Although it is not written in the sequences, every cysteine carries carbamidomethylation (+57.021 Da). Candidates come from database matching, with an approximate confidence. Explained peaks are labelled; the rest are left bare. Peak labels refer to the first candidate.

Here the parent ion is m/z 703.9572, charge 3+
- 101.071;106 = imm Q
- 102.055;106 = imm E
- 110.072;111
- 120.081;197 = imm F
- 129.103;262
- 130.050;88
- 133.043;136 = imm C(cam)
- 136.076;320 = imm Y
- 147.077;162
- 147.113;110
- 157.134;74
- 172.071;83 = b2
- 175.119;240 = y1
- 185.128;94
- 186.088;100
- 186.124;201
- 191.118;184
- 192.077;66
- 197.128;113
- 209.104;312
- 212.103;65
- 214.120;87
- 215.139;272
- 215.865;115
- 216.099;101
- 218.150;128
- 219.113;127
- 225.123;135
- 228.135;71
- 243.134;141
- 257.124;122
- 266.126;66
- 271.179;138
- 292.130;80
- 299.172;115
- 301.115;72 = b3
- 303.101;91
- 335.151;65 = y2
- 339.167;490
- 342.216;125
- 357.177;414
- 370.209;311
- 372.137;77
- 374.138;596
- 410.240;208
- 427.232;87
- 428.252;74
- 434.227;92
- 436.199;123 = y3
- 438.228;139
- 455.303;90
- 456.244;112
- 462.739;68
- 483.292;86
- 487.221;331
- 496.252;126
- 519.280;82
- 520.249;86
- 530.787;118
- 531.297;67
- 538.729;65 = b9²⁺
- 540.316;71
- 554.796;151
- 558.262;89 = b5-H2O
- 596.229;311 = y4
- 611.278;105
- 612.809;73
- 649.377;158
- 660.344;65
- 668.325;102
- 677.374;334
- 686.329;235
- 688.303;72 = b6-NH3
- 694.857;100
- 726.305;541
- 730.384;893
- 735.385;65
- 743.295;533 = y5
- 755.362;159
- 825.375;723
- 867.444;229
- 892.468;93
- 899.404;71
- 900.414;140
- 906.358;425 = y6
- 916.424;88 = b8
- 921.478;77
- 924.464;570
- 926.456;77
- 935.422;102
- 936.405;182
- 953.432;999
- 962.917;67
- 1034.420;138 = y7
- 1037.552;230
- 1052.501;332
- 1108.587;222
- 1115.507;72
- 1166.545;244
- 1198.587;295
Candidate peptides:
1. NGEKFEPNCQYFCTCR | 0.99
Modified residues: only the fixed ones; Precursor error: -0.2 ppm; Matched intensity: 17%; Bond coverage: 10 of 15; Taxon: Mus musculus; Measured neutral mass: 2108.850 Da; Order taken from the database: N1-G2, K4-N8
Apparently also in the isolation window: ELNVQVDDSYAR/2 at m/z 704.84, with b2 243.13, b3 357.18, b4 456.24, y4 496.25, y5 611.28, y6 726.31, y7 825.38, y8 953.43, y9 1052.50, y10 1166.55

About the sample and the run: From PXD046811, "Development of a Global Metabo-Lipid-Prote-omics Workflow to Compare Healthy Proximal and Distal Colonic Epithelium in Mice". organism=Mus musculus. Proximal and distal colonic epithelium of healthy wild-type mice were compared using a combined metabolomics, lipidomics and proteomics workflow. Each colon region was sampled from four mice in three biopsies each. The proteomics data are label-free. Experimental condition: genotype: wild type; health: healthy. The proteins had been digested by trypsin. Acquisition details: instrument Q Exactive HF-X, fragmentation HCD.